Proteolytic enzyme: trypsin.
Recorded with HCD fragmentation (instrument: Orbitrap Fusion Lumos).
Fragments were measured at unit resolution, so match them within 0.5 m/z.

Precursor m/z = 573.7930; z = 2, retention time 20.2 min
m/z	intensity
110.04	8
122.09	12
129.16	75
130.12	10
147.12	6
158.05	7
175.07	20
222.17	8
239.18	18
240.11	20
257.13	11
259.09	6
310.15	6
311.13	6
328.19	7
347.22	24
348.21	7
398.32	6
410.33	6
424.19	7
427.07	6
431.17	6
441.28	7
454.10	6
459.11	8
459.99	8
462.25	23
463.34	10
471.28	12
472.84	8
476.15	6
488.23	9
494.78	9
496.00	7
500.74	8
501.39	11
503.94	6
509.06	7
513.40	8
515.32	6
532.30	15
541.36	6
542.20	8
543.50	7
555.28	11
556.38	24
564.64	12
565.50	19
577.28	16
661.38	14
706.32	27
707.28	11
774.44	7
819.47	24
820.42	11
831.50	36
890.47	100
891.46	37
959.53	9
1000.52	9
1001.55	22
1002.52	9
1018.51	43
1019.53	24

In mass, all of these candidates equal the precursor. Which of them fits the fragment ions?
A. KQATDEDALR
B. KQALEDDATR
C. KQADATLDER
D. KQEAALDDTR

B, that is, KQALEDDATR. Ion matches (b and y): 7 for A, 12 for B, 8 for C and 5 for D.

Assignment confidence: 0.99
Peaks accounted for:
158.05  y(1)-NH3
175.07  y(1)
239.18  b(2)-H2O
240.11  b(2)-NH3
257.13  b(2)
259.09  y(2)-NH3
310.15  b(3)-H2O
311.13  b(3)-NH3
328.19  b(3)
347.22  y(3)
410.33  y(7)²⁺
424.19  b(4)-NH3
441.28  b(4)
462.25  y(4)
564.64  parent-H2O²⁺
577.28  y(5)
706.32  y(6)
707.28  y(6) M+1
819.47  y(7)
820.42  y(7) M+1
890.47  y(8)
891.46  y(8) M+1
1000.52  y(9)-H2O
1001.55  y(9)-NH3
1002.52  y(9)-NH3 M+1
1018.51  y(9)
1019.53  y(9) M+1